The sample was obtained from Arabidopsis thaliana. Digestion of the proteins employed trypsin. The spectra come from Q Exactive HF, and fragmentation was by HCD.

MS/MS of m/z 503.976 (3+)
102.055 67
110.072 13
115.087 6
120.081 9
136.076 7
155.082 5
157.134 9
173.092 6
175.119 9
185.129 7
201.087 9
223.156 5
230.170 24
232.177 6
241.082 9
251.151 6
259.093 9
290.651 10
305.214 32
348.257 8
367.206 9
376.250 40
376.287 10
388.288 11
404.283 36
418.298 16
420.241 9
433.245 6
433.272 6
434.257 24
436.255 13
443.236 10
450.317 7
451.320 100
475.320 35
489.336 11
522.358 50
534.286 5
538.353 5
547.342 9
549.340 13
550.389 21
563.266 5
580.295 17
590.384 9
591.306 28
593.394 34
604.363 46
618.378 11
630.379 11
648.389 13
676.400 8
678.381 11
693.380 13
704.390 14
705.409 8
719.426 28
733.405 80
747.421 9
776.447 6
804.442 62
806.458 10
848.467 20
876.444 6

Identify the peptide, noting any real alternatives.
{"(+304.21)-AVEEALAAK(+304.21)": 0.99}

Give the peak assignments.
  451.320 y(1)
  733.405 b(4)
  102.055 E immonium
  804.442 b(5)
  522.358 y(2)
  604.363 b(3)
  376.250 b(1)
  475.320 b(2)
  593.394 y(3)
  305.214 whole tag
  705.409 a(4)
  348.257 a(1)
  776.447 a(5)